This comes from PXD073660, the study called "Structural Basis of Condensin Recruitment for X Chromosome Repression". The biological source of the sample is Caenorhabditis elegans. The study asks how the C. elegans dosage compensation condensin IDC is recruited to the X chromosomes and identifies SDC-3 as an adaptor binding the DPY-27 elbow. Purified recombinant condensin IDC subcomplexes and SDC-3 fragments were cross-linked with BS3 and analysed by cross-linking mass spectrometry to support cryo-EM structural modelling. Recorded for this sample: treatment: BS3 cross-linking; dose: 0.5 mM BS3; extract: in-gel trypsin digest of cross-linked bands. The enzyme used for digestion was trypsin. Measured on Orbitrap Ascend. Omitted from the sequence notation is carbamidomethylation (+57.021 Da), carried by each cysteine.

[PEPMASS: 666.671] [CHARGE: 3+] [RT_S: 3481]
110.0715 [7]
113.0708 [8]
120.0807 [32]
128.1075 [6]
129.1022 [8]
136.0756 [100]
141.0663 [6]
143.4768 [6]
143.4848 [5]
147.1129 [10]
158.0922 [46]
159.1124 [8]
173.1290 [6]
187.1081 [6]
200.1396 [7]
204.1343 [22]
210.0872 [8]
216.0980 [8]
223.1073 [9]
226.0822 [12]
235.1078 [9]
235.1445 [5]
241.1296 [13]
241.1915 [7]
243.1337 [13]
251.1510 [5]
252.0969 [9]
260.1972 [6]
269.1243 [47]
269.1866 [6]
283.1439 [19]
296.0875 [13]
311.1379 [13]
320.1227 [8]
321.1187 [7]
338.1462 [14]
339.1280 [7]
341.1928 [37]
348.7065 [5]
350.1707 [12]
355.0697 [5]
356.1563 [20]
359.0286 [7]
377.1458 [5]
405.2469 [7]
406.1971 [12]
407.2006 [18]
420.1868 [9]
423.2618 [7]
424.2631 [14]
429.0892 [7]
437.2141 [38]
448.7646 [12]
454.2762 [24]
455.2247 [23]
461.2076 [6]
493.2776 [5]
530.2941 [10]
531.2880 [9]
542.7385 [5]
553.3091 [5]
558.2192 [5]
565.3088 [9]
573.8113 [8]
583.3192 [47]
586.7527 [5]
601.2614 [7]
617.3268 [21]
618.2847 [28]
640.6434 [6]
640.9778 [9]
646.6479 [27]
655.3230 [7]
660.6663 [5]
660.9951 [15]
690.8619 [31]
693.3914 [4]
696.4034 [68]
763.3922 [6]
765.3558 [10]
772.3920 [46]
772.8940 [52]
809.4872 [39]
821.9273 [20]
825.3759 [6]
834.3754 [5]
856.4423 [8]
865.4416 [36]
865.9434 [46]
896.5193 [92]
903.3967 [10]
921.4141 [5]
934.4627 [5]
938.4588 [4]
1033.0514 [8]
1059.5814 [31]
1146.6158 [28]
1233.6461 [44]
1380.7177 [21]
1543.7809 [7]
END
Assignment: (+26.02)-NQSVYFSSYSLLELHGK (more likely than not)
Interpreted peaks: 136.0756 Imm-Y; 896.5193 y8; 696.4034 y6; 772.8940 y13++ 13C; 583.3192 y5; 269.1243 b2; 772.3920 y13++; 865.9434 y15++ 13C; 1233.6461 y11; 809.4872 y7; 437.2141 b4-H2O; 341.1928 y3; 865.4416 y15++; 120.0807 Imm-F; 1059.5814 y9; 690.8619 y12++; 618.2847 b5; 1146.6158 y10; 454.2762 y4; 455.2247 b4; 204.1343 y2; 617.3268 y11++; 1380.7177 y12; 821.9273 y14++; 356.1563 b3; 283.1439 int(YF-CO); 660.9951 p-NH3+++; 338.1462 b3-H2O; 241.1296 a2; 243.1337 int(LE); 311.1379 int(YF); 350.1707 int(SVY); 448.7646 y8++; 147.1129 y1; 765.3558 b6; 530.2941 y9++; 565.3088 y5-H2O; 235.1078 int(FS); 252.0969 b2-NH3; 129.1022 y1-H2O; 113.0708 a1; 856.4423 y15-H2O++; 216.0980 int(QS); 573.8113 y10++; 405.2469 y7++; 339.1280 b3-NH3; 1543.7809 y13; 601.2614 b5-NH3; 110.0715 Imm-H; 141.0663 b1; 187.1081 y2-NH3; 763.3922 y13-H2O++; 251.1510 int(LH); 660.6663 p-H2O+++; 834.3754 b7-H2O; 348.7065 y6++; 921.4141 b8-H2O; 493.2776 int(LELH)